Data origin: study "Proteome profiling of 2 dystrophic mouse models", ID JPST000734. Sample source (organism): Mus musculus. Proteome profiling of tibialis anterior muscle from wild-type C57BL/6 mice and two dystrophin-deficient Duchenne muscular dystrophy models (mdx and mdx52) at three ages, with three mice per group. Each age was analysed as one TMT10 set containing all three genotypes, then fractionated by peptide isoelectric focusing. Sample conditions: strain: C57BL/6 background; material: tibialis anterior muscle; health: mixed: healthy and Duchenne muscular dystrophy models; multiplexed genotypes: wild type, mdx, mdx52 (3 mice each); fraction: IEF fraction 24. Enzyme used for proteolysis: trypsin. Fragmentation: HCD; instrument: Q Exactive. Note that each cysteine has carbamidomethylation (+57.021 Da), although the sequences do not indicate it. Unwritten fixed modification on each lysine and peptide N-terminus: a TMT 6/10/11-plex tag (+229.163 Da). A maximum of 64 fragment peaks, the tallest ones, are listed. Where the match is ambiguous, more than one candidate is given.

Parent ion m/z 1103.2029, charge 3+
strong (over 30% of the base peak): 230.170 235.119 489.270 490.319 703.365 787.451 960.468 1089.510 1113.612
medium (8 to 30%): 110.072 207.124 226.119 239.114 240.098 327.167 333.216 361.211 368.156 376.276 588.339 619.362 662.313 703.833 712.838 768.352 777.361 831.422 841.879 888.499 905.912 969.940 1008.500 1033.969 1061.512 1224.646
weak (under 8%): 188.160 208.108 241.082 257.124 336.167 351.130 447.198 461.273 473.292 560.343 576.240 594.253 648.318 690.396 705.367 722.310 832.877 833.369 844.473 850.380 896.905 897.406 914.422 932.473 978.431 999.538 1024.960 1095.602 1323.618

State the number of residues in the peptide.
Number of residues: 24.

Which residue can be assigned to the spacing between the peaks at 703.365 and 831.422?
Observed 128.057, residue mass 128.059, matched to glutamine (Q).

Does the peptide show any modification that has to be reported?
Negative.

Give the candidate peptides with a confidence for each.
MQVDQEEPHTEEQQQQPQTPAENK
Match confidence: very strong, 99%
Lower-ranked matches: none

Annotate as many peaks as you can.
imm. H: 110.072
internal-PH-CO: 207.124
internal-QP: 226.119
whole tag: 230.170
internal-PH: 235.119
internal-HT: 239.114
internal-QQ: 257.124
internal-PQT: 327.167
a1: 333.216
internal-PHT: 336.167
b1: 361.211
internal-HTE: 368.156
y1: 376.276
a2: 461.273
y2-NH3: 473.292
b2: 489.270
y2: 490.319
a3: 560.343
b3: 588.339
internal-PHTEE: 594.253
y3: 619.362
b9++: 662.313
y4: 690.396
b4: 703.365
b10-H2O++: 703.833
b10++: 712.838
internal-PHTEEQ: 722.310
b11-H2O++: 768.352
b11++: 777.361
y5: 787.451
b5: 831.422
b12-H2O++: 832.877
b12-NH3++: 833.369
b12++: 841.879
y6: 888.499
b13-H2O++: 896.905
b13-H2O++ isotope: 897.406
b13++: 905.912
a6: 932.473
b6: 960.468
b14++: 969.940
y7-NH3: 999.538
b15-H2O++: 1024.960
b15++: 1033.969
a7: 1061.512
b7: 1089.510
y8-H2O: 1095.602
y8: 1113.612
y9-NH3: 1224.646
b9: 1323.618